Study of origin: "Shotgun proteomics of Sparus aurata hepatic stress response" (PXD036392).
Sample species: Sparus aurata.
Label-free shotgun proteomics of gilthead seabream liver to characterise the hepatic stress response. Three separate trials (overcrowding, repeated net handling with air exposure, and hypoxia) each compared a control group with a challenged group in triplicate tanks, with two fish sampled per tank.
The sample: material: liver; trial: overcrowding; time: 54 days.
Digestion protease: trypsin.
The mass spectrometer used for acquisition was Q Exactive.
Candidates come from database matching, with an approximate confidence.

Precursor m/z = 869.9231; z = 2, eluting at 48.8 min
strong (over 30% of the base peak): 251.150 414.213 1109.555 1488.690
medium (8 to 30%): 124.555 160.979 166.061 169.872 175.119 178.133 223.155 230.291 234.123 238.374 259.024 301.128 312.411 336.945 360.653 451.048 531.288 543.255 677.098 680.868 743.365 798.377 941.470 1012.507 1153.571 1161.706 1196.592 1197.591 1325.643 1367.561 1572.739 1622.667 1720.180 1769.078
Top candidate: LHYESPAPTPDQIDR (0.99)
Modifications: none; Molecular formula: C76H115N21O26; Calculated monoisotopic mass: 1737.8322 Da; Matched intensity: 61%; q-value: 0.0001; Source protein: Thymidine phosphorylase (TYMP, A0A671W9R7); Residues: 463-477; Species: Sparus aurata; Measured neutral mass: 1737.832 Da; Order not fixed by the main ion series: L1-H2, P8-T9, P10-D11, Q12-D14
Fragment ions: y1 at 175.12, y4 at 531.29, y6 at 743.37, y8 at 941.47, y9 at 1012.51, y10 at 1109.56, y11 at 1196.59, y12 at 1325.64, y13 at 1488.69, b2 at 251.15, b3 at 414.21, b4 at 543.26, b7 at 798.38, a2 at 223.16, int HY at 301.13, y11 13C at 1197.59